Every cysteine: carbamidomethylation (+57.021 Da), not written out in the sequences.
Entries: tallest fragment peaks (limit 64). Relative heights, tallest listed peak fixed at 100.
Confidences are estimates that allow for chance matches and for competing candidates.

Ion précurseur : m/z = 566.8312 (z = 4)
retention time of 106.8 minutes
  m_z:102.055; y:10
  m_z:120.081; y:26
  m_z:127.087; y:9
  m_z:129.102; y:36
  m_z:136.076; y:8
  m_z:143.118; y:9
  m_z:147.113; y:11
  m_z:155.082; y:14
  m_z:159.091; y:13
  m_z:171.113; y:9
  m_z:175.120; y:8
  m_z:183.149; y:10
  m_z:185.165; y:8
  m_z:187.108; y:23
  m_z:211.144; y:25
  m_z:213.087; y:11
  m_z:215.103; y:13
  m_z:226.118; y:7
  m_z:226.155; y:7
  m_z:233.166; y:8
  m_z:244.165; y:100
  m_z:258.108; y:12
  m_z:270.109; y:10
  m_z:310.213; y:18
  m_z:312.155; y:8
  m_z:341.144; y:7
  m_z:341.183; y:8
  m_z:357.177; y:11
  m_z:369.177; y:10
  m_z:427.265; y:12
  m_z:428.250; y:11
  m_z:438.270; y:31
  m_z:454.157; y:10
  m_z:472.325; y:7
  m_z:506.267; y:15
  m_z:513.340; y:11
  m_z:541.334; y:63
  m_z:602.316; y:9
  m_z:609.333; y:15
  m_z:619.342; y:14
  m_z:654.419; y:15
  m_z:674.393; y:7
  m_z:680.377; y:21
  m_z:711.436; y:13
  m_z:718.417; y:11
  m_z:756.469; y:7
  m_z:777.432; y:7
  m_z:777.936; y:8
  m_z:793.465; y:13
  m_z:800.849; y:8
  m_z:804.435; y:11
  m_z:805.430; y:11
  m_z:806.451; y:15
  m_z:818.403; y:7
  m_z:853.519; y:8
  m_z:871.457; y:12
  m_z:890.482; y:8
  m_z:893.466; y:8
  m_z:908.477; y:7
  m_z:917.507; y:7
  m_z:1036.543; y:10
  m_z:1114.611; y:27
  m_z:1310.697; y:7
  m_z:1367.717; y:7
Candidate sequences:
1. KVAEILGPDVKPGLEVIFDPK: high
Theoretical neutral mass: 2263.2828 Da
Precursor error: +5.7 ppm
Intensity explained: 61%
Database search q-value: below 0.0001
Fragment assignments: 147.113: y1+ | 244.165: y2+ | 506.267: y4+ | 619.342: y5+ | 718.417: y6+ | 1114.611: y10+ | 777.432: y14++ | 428.250: b4+ | 541.334: b5+ | 654.419: b6+ | 711.436: b7+ | 674.393: b19+++ | 129.102: y1-H2O+ | 226.155: y2-H2O+ | 341.183: y3-H2O+ | 602.316: y5-NH3+ | 211.144: b2-NH3+ | 513.340: a5+ | 127.087: GP-CO internal | 143.118: VA-CO internal | 155.082: GP internal | 171.113: VA internal | 187.108: DV-CO internal | 213.087: PD internal | 215.103: DV internal | 270.109: GPD internal | 312.155: PDV internal | 369.177: GPDV internal | 102.055: imm(E) | 120.081: imm(F) | 777.936: y14++ isotope

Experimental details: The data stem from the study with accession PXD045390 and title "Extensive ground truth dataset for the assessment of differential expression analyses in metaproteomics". Cleaved with trypsin. Spectra were recorded on Orbitrap Exploris 480 using HCD fragmentation.